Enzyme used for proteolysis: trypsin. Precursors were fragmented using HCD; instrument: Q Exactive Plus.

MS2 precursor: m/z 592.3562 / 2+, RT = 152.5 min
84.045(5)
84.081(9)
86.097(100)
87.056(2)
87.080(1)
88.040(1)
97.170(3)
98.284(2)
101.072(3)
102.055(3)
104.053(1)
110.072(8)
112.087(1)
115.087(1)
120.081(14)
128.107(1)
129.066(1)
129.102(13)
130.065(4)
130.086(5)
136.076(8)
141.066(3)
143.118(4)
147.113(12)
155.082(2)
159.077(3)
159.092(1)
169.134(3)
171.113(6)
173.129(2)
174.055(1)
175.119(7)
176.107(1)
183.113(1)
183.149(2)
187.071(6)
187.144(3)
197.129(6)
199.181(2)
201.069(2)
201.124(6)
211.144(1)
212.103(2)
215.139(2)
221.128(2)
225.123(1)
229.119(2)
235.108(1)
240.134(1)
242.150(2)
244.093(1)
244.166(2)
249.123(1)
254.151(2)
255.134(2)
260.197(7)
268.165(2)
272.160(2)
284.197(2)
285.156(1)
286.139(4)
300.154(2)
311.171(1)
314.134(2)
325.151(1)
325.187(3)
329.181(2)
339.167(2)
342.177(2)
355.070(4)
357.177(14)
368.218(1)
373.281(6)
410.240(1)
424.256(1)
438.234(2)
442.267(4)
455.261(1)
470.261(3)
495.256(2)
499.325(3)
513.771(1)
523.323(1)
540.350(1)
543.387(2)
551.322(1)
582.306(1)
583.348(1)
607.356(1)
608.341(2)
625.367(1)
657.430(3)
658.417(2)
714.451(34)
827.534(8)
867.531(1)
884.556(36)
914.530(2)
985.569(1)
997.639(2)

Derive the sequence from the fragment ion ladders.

The precursor, m/z 592.3562 with charge state 2+, has neutral mass 1182.698 Da.

The y-ion series, read from the C-terminus, with a start of 19.018 (water plus a proton):
y1 147.113: +128.095 = K
y2 260.197: +113.084 = L/I
y3 373.281: +113.084 = L/I
y5 543.387: +170.106 = perhaps A + V, or G + L/I (order unknown)
y6 657.430: +114.043 = N
y7 714.451: +57.021 = G
y8 827.534: +113.083 = L/I
y9 884.556: +57.022 = G
y10 997.639: +113.083 = L/I
Intact peptide (MH+) less the final y ion: 186.07 = perhaps W, or A + D, or E + G (order unknown)

b series, reading in from the N-terminus, initial value a proton (1.007):
b(n) 187.071: +186.064 = perhaps W, or A + D, or E + G (order unknown)
b(n) 300.154: +113.083 = L/I
b(n) 357.177: +57.023 = G
b(n) 470.261: +113.084 = L/I

These singly charged ions give only part of the sequence: <186.064>LGLGN<170.106>LLK. Any L could be I.

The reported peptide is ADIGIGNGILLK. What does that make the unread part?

186.064 Da is AD, whose residues add up to 186.064.
170.106 Da is GI, whose residues add up to 170.106.
Calculated mass 1182.697 Da; observed 1182.698 Da.

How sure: 99%
Peak identities:
147.11: y1
260.20: y2
373.28: y3
543.39: y5
657.43: y6
714.45: y7
827.53: y8
884.56: y9
997.64: y10
499.33: y10^2+
187.07: b2
300.15: b3
357.18: b4
470.26: b5
129.10: y1-H2O
130.09: y1-NH3
867.53: y9-NH3
339.17: b4-H2O
159.08: a2
272.16: a3
329.18: a4
442.27: a5
583.35: p-H2O^2+
143.12: internal-IG-CO
171.11: internal-IG
201.12: internal-DI-CO
229.12: internal-DI
284.20: internal-IGI
285.16: internal-IGN
286.14: internal-DIG
342.18: internal-GIGN
84.08: immonium K-NH3
86.10: immonium L/I
87.06: immonium N
88.04: immonium D